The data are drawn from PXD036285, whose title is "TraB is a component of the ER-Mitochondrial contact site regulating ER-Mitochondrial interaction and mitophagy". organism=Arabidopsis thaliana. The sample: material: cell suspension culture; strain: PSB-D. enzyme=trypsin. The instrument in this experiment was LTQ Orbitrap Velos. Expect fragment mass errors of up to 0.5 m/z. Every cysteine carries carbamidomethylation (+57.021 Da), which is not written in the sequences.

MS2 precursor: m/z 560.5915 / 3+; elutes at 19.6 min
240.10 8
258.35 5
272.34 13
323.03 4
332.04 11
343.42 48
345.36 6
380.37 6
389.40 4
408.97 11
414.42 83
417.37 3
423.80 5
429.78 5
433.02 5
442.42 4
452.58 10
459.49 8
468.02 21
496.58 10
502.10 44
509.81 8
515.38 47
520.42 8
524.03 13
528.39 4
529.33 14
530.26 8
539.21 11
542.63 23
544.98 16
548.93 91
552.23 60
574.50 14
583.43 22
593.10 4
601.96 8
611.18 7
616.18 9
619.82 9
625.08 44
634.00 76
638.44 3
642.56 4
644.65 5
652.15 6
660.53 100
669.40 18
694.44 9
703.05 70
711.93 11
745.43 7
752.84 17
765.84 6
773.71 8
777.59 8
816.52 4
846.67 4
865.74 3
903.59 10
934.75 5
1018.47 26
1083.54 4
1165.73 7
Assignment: ASVSDNGNASDFTAAPR (prob. 0.99)
Modified residues: none
Chemical formula: C68H106N22O28
Calculated monoisotopic mass: 1678.7547 Da
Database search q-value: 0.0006
Protein: Vesicle-associated protein 1-2 (PVA12, Q9SHC8)
Position in protein: 146-162
Taxon: Arabidopsis thaliana
Measured neutral mass: 1678.753 Da
Residues whose order the peaks leave open: A1-V3, N6-N8, P16-R17
What each peak is: y2+ (272.34); y6++ (332.04); y3+ (343.42); b4+ (345.36); y7++ (389.40); b9++ (408.97); y4+ (414.42); y8++ (433.02); b5-H2O+ (442.42); b10++ (452.58); y9-H2O++ (459.49); b11++ (509.81); y5+ (515.38); y11-H2O++ (544.98); b6+ or b12-H2O++ (574.50); b12++ (583.43); y12++ (611.18); b13-H2O++ (625.08); b13++ (634.00); y6-H2O+ (644.65); b14-H2O++ (660.53); b14++ (669.40); y14-H2O++ (703.05); y14++ (711.93); b8+ (745.43); y7+ (777.59); b9+ (816.52); b10+ (903.59); b11+ (1018.47); b12+ (1165.73)